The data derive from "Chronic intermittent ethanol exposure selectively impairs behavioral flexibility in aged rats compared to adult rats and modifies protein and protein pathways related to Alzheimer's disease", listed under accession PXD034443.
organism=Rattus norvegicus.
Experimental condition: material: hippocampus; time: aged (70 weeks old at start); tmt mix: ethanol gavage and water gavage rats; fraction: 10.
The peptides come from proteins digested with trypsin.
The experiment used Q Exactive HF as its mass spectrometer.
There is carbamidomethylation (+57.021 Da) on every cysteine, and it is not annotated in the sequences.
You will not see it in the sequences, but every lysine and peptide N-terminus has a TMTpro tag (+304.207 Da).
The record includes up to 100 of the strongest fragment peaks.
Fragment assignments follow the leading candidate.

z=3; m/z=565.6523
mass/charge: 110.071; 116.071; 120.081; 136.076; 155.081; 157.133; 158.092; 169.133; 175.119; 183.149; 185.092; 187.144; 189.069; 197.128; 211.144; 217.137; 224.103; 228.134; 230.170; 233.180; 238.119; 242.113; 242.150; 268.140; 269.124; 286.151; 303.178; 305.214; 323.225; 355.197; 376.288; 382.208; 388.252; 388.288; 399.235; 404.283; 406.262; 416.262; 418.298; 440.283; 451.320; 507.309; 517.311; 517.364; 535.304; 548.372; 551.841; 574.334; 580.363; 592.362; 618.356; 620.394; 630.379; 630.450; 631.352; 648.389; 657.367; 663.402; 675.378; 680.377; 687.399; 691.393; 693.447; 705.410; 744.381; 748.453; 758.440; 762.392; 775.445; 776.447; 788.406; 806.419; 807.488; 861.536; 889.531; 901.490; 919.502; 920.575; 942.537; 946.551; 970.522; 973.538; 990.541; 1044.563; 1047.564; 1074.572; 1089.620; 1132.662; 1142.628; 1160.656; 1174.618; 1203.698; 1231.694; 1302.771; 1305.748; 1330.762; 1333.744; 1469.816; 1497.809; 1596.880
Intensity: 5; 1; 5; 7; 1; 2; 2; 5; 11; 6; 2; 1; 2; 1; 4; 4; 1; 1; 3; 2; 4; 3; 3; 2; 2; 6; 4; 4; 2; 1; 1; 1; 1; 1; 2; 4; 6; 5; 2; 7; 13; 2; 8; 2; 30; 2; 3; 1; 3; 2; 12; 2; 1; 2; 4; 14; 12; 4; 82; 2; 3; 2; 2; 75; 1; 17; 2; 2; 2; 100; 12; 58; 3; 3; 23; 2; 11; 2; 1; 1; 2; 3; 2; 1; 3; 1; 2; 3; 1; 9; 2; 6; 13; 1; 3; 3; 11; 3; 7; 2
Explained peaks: 175.12: y1, 303.18: y2, 416.26: y3, 517.31: y4, 618.36: y5, 675.38: y6, 806.42: y7, 919.50: y8, 990.54: y9, 1047.56: y10, 1160.66: y11, 406.26: b1, 535.30: b2, 648.39: b3, 705.41: b4, 776.45: b5, 889.53: b6, 158.09: y1-NH3, 286.15: y2-NH3, 399.24: y3-NH3, 657.37: y6-H2O, 788.41: y7-H2O, 901.49: y8-H2O, 1142.63: y11-H2O, 630.38: b3-H2O, 687.40: b4-H2O, 758.44: b5-H2O, 507.31: a2, 620.39: a3, 748.45: a5, 861.54: a6, 189.07: MG internal, 242.15: LQ internal, 305.21: intact tag
Candidate: TELGALMGTTLQR
Confidence: near certain, 99%
Other possibilities: none
Modified residues: only the fixed ones
Elemental formula: C66[13C]7H128N18[15N]2O23S
Monoisotopic mass: 1693.9357 Da
Intensity explained: 72%
Cleavages seen: 12 of 12
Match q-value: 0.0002
Order not shown by the fragments: none